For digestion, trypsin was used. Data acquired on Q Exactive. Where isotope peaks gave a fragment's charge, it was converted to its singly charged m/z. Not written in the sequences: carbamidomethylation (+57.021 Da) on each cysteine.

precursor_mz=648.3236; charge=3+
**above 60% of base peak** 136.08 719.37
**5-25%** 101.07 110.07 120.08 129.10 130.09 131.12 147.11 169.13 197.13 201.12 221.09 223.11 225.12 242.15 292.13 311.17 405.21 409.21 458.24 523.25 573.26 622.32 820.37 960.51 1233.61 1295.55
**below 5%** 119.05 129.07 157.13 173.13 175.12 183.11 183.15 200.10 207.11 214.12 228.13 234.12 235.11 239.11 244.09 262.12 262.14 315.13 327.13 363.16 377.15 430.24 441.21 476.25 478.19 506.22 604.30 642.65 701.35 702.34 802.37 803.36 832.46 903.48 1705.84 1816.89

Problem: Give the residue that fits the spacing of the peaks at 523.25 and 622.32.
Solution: The spacing of 99.07 matches valine (V), whose residue mass is 99.07.

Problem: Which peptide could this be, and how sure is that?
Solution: LQYAQDTYGAIPVNFDK
Posterior probability: 0.99

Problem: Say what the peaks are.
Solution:
mz,ion
101.07,immonium Q
120.08,immonium F
129.07,int. GA
129.10,y(1)-H2O
130.09,y(1)-NH3
136.08,immonium Y
147.11,y(1)
169.13,int. PV-CO
197.13,int. PV
200.10,int. AQ
207.11,int. YA-CO
214.12,int. VN
221.09,int. YG
225.12,b(2)-NH3
234.12,int. NF-CO
235.11,int. YA
242.15,b(2)
244.09,int. QD
262.12,int. NF
262.14,y(2)
292.13,int. QY
311.17,int. PVN
315.13,int. AQD
363.16,int. QYA
377.15,int. NFD
405.21,b(3)
409.21,y(3)
458.24,b(4)-H2O
476.25,b(4)
478.19,int. YAQD
506.22,y(4)-NH3
523.25,y(4)
573.26,int. PVNFD
604.30,b(5)
622.32,y(5)
642.65,prec-NH3+++
701.35,y(6)-H2O
702.34,y(6)-NH3
719.37,y(6)
802.37,b(7)-H2O
803.36,b(7)-NH3
820.37,b(7)
832.46,y(7)
960.51,y(9)

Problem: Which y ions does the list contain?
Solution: y1, y2, y3, y4, y5, y6, y7 and y9.